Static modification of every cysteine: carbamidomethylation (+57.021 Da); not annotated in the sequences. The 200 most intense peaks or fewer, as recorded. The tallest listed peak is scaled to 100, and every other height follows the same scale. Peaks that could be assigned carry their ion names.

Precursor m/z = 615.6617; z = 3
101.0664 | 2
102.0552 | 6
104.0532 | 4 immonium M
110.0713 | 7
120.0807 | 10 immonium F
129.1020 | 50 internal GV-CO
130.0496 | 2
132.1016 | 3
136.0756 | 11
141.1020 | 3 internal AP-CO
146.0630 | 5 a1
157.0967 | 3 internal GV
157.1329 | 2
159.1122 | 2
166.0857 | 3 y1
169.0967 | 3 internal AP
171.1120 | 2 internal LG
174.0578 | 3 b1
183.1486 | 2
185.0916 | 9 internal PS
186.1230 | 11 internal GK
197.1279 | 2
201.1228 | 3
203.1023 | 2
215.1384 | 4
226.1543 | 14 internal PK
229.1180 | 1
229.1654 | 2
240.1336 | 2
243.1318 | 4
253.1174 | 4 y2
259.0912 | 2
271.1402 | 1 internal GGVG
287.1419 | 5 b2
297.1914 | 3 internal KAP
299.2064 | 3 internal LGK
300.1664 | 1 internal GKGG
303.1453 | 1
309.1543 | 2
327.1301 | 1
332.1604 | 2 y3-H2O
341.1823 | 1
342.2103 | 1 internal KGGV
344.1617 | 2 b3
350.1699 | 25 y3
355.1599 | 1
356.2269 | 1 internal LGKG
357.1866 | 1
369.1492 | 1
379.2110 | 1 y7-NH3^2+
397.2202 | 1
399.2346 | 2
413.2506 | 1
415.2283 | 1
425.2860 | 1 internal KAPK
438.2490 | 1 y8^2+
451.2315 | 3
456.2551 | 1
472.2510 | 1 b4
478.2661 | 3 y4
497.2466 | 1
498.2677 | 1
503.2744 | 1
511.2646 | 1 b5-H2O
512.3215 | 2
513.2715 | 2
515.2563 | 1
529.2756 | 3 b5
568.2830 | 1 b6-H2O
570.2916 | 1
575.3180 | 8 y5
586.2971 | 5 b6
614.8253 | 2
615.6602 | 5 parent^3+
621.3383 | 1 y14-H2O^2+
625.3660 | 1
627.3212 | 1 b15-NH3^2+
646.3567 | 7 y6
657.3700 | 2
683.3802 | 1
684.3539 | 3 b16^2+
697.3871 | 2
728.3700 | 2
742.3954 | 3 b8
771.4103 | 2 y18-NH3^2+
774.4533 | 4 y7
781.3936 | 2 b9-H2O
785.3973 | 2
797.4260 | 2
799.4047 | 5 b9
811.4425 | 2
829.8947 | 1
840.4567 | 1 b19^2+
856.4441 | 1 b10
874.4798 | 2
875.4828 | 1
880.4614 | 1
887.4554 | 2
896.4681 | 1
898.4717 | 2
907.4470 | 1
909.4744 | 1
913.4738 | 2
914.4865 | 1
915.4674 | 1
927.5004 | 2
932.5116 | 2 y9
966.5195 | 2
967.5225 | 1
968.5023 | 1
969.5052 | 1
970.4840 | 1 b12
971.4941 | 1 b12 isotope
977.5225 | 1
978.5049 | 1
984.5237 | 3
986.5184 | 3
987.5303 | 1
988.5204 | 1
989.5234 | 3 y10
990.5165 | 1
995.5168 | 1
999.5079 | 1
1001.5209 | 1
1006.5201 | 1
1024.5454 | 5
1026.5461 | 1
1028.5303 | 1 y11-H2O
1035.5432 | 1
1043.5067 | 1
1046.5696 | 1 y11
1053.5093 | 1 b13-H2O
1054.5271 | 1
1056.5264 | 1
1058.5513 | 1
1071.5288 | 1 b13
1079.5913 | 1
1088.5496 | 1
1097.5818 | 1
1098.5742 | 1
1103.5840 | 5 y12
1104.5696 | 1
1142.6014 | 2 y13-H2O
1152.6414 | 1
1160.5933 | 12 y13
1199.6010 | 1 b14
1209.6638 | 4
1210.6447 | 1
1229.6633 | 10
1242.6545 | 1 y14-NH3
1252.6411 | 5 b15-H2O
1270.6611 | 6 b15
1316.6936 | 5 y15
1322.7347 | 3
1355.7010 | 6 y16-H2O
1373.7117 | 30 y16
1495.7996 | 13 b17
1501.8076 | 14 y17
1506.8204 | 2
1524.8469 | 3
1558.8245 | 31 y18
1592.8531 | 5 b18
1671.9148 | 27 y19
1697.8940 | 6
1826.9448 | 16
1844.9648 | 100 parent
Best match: (+42.01)-MLGKGGVGGGGGTKAPKPSF (prob. 99%)
PTMs: acetylation on the N-terminus
Molecular formula: C81H133N23O24S
Calculated monoisotopic mass: 1843.9615 Da
Cleavages seen: 19 of 19
Species: Mus musculus

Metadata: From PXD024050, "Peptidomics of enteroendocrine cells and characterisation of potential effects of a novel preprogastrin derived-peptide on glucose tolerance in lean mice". Sample from Mus musculus. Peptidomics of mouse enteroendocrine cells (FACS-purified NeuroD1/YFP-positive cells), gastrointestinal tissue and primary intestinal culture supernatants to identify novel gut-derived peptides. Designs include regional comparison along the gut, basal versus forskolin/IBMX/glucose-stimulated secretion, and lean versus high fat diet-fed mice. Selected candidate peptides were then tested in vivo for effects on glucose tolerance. The peptides were not produced by a protease digestion step. Instrument of acquisition: Q Exactive.